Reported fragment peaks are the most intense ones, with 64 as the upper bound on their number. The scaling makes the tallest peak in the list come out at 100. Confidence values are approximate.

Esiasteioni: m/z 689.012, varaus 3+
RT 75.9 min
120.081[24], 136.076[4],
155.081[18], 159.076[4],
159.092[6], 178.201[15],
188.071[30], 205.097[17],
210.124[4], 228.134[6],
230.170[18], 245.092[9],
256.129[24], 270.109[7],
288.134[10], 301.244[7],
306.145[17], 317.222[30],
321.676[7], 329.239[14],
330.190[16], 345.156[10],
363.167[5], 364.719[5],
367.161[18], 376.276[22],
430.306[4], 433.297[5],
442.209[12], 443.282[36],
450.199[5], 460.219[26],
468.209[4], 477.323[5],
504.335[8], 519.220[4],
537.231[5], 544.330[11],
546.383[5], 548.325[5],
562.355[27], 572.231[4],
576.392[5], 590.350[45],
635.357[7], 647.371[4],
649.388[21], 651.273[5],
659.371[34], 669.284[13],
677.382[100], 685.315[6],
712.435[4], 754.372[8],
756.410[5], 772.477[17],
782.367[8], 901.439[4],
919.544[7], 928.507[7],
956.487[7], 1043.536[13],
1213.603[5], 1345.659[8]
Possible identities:
#1 (+229.16)-VNFSPPGDTSNLFPGTW, probability 99%
PTMs: a TMT 6/10/11-plex tag on the N-terminus | Formula: C93[13C]4H138N21[15N]O28 | Explained intensity: 65% | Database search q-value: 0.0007 | From protein: Hydroxymethylglutaryl-CoA synthase, mitochondrial (Hmgcs2, P54869) | Location: 474-490 | Protein's organism: Mus musculus | Termini: one end was not made by the enzyme | Order taken from the database: P5-G7, T9-N11, L12-F13
Peak annotations:
F immonium	120.081
internal PG	155.081
internal GT	159.076
W immonium	159.092
y1	205.097
internal NL	228.134
cleaved tag	230.170
internal PGT	256.129
internal PGD	270.109
y2-H2O	288.134
a1	301.244
y2	306.145
b1	329.239
y3-H2O	345.156
y3	363.167
internal PPGD	367.161
y4-H2O	442.209
b2	443.282
y4	460.219
internal PPGDT	468.209
a3	562.355
internal PGDTSN	572.231
b3	590.350
a4	649.388
b4-H2O	659.371
b4	677.382
b7	928.507
b8	1043.536
b10-H2O	1213.603
b11	1345.659

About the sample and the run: Organism: Mus musculus. Conditions of this sample: run type: fraction series; material: liver; genotype: Hlcs floxed; time: 24 h fasted; tmt mix: eGFP-injected control and iCre-injected Hlcs liver knockout; fraction: 9. The sample was digested using trypsin. Instrument = Orbitrap Fusion Lumos; fragmentation = HCD.